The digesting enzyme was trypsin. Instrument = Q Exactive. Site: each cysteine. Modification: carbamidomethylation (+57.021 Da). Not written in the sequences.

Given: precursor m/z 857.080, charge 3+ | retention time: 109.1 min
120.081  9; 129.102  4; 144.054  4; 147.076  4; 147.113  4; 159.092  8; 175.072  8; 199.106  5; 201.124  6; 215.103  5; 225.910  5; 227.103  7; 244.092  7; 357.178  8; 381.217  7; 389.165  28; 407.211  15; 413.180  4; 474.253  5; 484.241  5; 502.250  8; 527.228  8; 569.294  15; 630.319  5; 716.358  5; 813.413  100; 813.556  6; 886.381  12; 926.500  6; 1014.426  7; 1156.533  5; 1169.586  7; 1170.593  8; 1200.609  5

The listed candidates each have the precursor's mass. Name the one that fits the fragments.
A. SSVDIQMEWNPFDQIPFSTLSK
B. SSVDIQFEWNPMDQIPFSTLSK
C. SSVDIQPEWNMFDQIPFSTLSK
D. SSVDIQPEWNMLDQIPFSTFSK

D

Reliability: 0.99
Marked peaks:
- 120.081: F immonium
- 129.102: y1-H2O
- 147.076: a2
- 147.113: y1
- 159.092: W immonium
- 175.072: b2
- 199.106: internal PE-CO
- 215.103: internal VD
- 227.103: internal PE
- 244.092: internal DQ
- 357.178: internal DIQ
- 381.217: y3
- 389.165: b4
- 407.211: y7^2
- 413.180: internal PEW
- 474.253: a5
- 484.241: b5-H2O
- 502.250: b5
- 527.228: internal PEWN
- 569.294: y5
- 630.319: b6
- 716.358: y6
- 813.413: y7
- 926.500: y8
- 1156.533: b10
- 1169.586: y10
- 1170.593: y10 13C